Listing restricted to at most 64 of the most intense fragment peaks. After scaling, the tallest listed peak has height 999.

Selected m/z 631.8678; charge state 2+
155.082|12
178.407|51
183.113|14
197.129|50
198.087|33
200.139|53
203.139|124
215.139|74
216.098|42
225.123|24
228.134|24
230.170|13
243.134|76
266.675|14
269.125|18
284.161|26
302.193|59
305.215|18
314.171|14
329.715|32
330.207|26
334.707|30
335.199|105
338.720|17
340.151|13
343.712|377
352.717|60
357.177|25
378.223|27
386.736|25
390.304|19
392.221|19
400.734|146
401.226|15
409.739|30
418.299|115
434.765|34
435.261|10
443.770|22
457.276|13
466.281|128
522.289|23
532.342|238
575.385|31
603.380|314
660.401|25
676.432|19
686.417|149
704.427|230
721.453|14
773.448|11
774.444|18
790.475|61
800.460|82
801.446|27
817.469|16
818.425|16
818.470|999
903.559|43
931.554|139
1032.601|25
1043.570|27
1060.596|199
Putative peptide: (tmtpro)-LNATNIELA, probability 99%
Mods: a TMTpro tag on the N-terminus
Molecular formula: C49[13C]7H96N12[15N]2O18
Theoretical neutral mass: 1261.7203 Da
Precursor error: +0.6 ppm
Explained intensity: 68%
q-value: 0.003
Protein: Proteasome subunit alpha type-5 (PSMA5, P28066)
Measured neutral mass: 1261.721 Da
Termini: one end was not made by the enzyme
Residues whose order the peaks leave open: L8-A9
Fragment ions: 818.470 = b5 | 603.380 = b3 | 532.342 = b2 | 704.427 = b4 | 1060.596 = b7 | 686.417 = b4-H2O | 931.554 = b6 | 203.139 = y2 | 418.299 = b1 | 800.460 = b5-H2O | 243.134 = int(IE) | 215.139 = int(IE-CO) | 790.475 = a5 | 200.139 = int(NI-CO) | 903.559 = a6 | 216.098 = int(TN) | 198.087 = int(TN-H2O) | 575.385 = a3 | 801.446 = b5-NH3 | 1043.570 = b7-NH3 | 357.177 = int(NIE) | 1032.601 = a7 | 228.134 = int(NI) | 225.123 = int(IE-H2O) | 390.304 = a1 | 676.432 = a4 | 305.215 = cleaved tag | 314.171 = y3-H2O

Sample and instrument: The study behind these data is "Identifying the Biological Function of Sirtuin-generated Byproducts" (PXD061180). Taxon: Homo sapiens. Sample details: strain: HCT116; material: cell lysate; extract: soluble fraction after 48-58 °C heat gradient; multiplexed treatments: water control, O-acetyl-ADP-ribose, ADP-ribose, nicotinamide, NAD, AMP (1 mM each). Peptides were produced with trypsin as the protease. The instrument was Orbitrap Fusion Lumos, and the fragmentation method was HCD.